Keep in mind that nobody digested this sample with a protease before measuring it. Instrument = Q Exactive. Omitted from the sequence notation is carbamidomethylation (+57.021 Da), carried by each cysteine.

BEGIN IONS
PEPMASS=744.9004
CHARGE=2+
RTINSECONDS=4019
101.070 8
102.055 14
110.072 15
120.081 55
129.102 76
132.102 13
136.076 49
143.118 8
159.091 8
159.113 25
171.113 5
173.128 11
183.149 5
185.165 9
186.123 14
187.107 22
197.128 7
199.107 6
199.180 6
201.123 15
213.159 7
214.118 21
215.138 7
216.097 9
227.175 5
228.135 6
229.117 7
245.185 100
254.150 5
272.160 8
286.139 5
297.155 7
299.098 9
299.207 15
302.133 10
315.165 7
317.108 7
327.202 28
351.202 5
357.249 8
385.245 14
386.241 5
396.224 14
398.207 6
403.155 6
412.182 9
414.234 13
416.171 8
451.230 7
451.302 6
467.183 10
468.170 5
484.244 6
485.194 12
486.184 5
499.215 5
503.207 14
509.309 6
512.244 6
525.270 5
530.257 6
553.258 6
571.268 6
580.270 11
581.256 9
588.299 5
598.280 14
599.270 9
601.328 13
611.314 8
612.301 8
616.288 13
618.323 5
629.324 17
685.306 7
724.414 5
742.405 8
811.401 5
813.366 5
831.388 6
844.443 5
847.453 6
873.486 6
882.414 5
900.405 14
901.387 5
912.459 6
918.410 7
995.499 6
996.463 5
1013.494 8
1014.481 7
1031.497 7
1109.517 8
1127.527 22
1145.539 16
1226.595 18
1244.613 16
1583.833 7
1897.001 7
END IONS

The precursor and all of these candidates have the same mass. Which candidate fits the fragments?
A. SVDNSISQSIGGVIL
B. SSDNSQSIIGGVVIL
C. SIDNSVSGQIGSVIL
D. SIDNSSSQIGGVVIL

Which one? A, SVDNSISQSIGGVIL. Matched b and y ions per candidate: 12 for A, 4 for B, 6 for C and 5 for D.

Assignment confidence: very strong, 99%
What each peak is:
101.070 imm. Q
132.102 y1+
159.113 a2+
187.107 b2+
214.118 internal GGV
227.175 y2-H2O+
228.135 internal IGG
245.185 y2+
297.155 internal NSI-H2O
299.098 internal DNS-H2O
302.133 b3+
315.165 internal NSI
317.108 internal DNS
327.202 internal IGGV
416.171 b4+
485.194 b5-H2O+
486.184 b5-NH3+
503.207 b5+
588.299 a6+
598.280 b6-H2O+
599.270 b6-NH3+
616.288 b6+
685.306 b7-H2O+
813.366 b8-H2O+
831.388 b8+
900.405 b9-H2O+
901.387 b9-NH3+
918.410 b9+
1013.494 b10-H2O+
1014.481 b10-NH3+
1031.497 b10+
1127.527 b12-H2O+
1145.539 b12+
1226.595 b13-H2O+
1244.613 b13+